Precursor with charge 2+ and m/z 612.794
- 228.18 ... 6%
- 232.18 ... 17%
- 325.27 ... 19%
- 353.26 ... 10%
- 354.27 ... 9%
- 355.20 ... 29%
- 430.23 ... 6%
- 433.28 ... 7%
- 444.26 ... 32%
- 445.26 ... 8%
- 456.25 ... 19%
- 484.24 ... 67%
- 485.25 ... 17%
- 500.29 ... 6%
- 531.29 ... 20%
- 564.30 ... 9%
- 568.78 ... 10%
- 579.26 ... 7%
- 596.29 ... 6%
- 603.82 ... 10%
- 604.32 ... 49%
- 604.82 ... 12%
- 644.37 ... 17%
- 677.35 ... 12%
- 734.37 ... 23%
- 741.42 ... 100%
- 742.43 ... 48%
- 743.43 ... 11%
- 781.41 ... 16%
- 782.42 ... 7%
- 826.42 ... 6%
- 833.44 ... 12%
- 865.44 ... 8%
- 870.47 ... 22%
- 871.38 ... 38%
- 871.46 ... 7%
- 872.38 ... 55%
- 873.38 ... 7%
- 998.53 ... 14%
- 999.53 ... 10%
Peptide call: PEQEPLSPN[+0.9840]GR (very high, 98%)
Mods: deamidation on N9
Chemical formula: C51H81N15O20
Monoisotopic mass: 1223.5782 Da
Explained intensity: 60%
Backbone bonds with an ion: 7 of 10
Organism: Saccharomyces cerevisiae
Ion assignments: 741.42 y7, 484.24 b4, 742.43 y7 M+1, 444.26 y4, 355.20 b3, 870.47 y8, 531.29 y5, 456.25 a4, 232.18 y2, 485.25 b4 M+1, 644.37 y6, 781.41 b7, 998.53 y9, 677.35 b6-NH3, 999.53 y9 M+1, 603.82 parent-H2O^2+, 564.30 b5-NH3 or y10^2+, 445.26 y4 M+1, 782.42 b7 M+1

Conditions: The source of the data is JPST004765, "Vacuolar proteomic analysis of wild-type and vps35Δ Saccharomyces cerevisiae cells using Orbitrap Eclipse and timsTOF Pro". Taxonomy: Saccharomyces cerevisiae. Sample details: strain: BY4741; material: isolated vacuoles; genotype: vps35 deletion; time: stationary phase. Proteolysis: trypsin. Fragment m/z values are accurate only to about 0.5.